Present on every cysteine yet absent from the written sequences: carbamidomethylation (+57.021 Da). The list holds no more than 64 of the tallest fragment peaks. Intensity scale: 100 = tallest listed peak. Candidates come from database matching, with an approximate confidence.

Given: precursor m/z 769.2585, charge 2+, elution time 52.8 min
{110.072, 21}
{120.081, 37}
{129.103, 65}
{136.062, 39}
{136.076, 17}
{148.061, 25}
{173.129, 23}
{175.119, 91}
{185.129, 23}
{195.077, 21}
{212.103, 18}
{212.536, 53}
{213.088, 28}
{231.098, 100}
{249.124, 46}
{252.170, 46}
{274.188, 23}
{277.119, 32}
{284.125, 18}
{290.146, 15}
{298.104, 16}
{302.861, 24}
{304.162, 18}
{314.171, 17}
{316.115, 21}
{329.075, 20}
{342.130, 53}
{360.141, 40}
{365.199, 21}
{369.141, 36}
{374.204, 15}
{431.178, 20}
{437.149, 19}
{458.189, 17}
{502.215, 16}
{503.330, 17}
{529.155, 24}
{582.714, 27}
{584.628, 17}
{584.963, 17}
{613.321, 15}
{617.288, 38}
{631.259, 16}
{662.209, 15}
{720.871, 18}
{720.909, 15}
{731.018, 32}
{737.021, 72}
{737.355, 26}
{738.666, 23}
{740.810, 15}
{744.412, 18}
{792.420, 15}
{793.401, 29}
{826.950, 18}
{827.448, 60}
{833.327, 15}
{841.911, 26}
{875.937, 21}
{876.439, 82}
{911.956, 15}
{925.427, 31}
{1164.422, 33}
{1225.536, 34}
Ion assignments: 120.081 [F immonium] | 148.061 [y1] | 231.098 [y2-98] | 249.124 [a2] | 277.119 [b2] | 298.104 [int(EGE-18)] | 316.115 [int(EGE)] | 329.075 [y2] | 360.141 [y3-98] | 431.178 [y4-98] | 437.149 [b3] | 502.215 [y5-98] | 529.155 [y4] | 631.259 [y6-98]
Call: FECGEGEEAAET[Phospho]E
Confidence: 99%
Elemental formula: C58H85N14O31PS | Calculated monoisotopic mass: 1536.4964 Da | Mass error: +4.0 ppm | Explained intensity: 23% | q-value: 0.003 | Source protein: Elongation factor Ts, mitochondrial (TSFM, P43897)

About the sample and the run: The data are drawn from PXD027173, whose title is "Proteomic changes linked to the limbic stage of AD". The sample was obtained from Homo sapiens. Sample conditions: material: brain tissue, entorhinal cortex; clinical group: Alzheimer's disease (Braak stage III-IV); extract: Fe(III)-IMAC phosphopeptide enrichment. Digested with trypsin. How were the spectra acquired? On Q Exactive HF, using HCD.